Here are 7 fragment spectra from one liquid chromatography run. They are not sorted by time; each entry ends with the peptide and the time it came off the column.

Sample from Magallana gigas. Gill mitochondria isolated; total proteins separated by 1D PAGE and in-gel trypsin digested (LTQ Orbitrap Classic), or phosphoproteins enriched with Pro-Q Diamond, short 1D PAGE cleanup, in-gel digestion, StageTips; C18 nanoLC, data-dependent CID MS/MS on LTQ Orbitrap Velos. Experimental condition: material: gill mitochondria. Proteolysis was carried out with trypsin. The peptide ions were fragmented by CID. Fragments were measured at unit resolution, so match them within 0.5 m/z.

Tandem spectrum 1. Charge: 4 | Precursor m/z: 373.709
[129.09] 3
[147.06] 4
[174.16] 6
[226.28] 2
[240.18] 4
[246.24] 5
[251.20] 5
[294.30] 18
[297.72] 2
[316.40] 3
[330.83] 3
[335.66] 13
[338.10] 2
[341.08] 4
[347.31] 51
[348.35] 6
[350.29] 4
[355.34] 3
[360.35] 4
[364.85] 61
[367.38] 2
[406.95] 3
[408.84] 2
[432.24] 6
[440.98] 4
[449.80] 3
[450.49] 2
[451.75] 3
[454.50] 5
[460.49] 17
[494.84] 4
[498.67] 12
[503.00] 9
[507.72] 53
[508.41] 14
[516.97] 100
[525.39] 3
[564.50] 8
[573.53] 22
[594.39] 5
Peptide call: LHVEDSHTLITVK, very strong
Explained peaks:
ion	m/z
y2	246.24
y3	347.31
y8++	449.80
y9++	507.72
b2	251.20
b3	350.29
b5	594.39
b9++	516.97
y9-H2O++ or y9-NH3++	498.67
y5 or b10++	573.53
RT (min): 36.2

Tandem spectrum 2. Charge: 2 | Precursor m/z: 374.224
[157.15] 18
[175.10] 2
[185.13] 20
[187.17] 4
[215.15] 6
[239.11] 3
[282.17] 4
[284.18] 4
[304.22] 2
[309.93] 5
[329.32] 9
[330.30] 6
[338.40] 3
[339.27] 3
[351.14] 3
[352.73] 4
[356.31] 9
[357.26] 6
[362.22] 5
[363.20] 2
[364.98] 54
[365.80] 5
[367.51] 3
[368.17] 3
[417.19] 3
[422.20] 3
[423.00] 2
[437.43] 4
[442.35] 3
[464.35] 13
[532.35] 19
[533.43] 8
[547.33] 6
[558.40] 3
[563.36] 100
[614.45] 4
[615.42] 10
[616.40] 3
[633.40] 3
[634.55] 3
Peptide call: AIVLM(ox)GK, strong
Explained peaks:
ion	m/z
y3	351.14
y4	464.35
y5	563.36
b2	185.13
b3	284.18
y2-NH3	187.17
a2	157.15
parent-H2O++	364.98
RT (min): 20.0

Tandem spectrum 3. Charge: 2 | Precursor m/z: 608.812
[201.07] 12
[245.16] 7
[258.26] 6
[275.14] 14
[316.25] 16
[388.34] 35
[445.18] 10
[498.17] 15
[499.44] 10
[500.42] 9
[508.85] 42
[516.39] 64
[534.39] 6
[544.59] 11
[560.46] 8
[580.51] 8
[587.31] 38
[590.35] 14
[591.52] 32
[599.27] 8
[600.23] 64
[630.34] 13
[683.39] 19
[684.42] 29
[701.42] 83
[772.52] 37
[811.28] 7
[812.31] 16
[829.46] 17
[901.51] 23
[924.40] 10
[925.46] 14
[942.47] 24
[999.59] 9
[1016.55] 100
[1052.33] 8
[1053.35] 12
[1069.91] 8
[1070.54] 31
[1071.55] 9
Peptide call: SIDEANAQLQK, very strong
Explained peaks:
ion	m/z
y2	275.14
y3	388.34
y4	516.39
y5	587.31
y6	701.42
y7	772.52
y8	901.51
y9	1016.55
y9++	508.85
b2	201.07
b3	316.25
b4	445.18
b6	630.34
b8	829.46
b9	942.47
b10	1070.54
y2-NH3	258.26
y4-NH3	499.44
y9-NH3	999.59
b7-H2O	683.39
b8-H2O	811.28
b8-NH3	812.31
b9-H2O	924.40
b9-NH3	925.46
y6-NH3 or b7-NH3	684.42
parent-H2O++	600.23
b10 13C	1071.55
RT (min): 25.0

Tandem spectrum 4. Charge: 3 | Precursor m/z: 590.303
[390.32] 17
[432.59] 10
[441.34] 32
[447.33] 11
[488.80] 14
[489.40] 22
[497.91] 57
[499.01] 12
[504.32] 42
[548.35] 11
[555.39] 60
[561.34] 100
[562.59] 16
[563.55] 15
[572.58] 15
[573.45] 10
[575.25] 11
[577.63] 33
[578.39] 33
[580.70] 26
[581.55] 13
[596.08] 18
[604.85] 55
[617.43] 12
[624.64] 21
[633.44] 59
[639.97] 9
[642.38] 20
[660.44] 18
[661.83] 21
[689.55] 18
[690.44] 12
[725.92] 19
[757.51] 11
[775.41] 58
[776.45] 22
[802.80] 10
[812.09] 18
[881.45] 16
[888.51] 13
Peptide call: LHGGSPANFLDVGGGATAK, very strong
Explained peaks:
ion	m/z
y4	390.32
y5	447.33
y6	504.32
y7	561.34
y8	660.44
y9	775.41
y10	888.51
y12++	575.25
b9	881.45
b9++	441.34
b10++	497.91
b11++	555.39
b12++	604.85
b13++	633.44
b14++	661.83
b16++	725.92
b18++	812.09
y8-H2O	642.38
b10-H2O++	488.80
RT (min): 47.1

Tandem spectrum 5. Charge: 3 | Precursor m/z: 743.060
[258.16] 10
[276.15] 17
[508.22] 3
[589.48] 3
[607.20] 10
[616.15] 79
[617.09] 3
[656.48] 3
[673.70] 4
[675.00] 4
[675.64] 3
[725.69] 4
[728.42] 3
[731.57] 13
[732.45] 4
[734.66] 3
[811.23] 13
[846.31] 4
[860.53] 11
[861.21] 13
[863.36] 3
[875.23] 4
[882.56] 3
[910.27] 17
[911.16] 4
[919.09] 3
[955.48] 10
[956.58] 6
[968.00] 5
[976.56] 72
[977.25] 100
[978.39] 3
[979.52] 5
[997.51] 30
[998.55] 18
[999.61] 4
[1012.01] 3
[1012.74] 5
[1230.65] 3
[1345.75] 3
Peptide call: GFGFVVFKDPSTVDKVLDEK, very strong
Explained peaks:
ion	m/z
y2	276.15
y6	731.57
y7	846.31
y11	1230.65
y11++	616.15
y12	1345.75
y12++	673.70
y14++	811.23
y15++	860.53
y18++	1012.01
b5	508.22
b8	882.56
b9	997.51
b17++	919.09
b18++	976.56
y2-H2O	258.16
y13-H2O++	728.42
b9-H2O	979.52
y16++ or b17-H2O++	910.27
y6 13C	732.45
b9 13C	998.55
RT (min): 69.4

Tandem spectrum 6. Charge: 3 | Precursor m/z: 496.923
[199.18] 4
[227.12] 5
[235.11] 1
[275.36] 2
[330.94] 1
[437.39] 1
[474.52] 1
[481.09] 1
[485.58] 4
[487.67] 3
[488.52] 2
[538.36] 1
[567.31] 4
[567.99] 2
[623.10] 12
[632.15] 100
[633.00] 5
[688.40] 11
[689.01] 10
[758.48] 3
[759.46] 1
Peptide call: ILEEMSGPEVEKK, very strong
Explained peaks:
ion	m/z
y10++	567.31
y12++	688.40
b2	227.12
y11-H2O++	623.10
a2	199.18
y11++ or y5	632.15
RT (min): 36.0

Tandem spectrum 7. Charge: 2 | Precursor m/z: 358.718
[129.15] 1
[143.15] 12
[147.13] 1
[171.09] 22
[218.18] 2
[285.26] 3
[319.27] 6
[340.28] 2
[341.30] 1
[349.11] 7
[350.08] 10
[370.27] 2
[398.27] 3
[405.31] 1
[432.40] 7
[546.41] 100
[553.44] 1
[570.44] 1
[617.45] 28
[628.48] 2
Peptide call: GLNLTAK, very strong
Explained peaks:
ion	m/z
y2	218.18
y3	319.27
y4	432.40
y5	546.41
b2	171.09
b3	285.26
b4	398.27
a2	143.15
parent-H2O++	350.08
RT (min): 7.7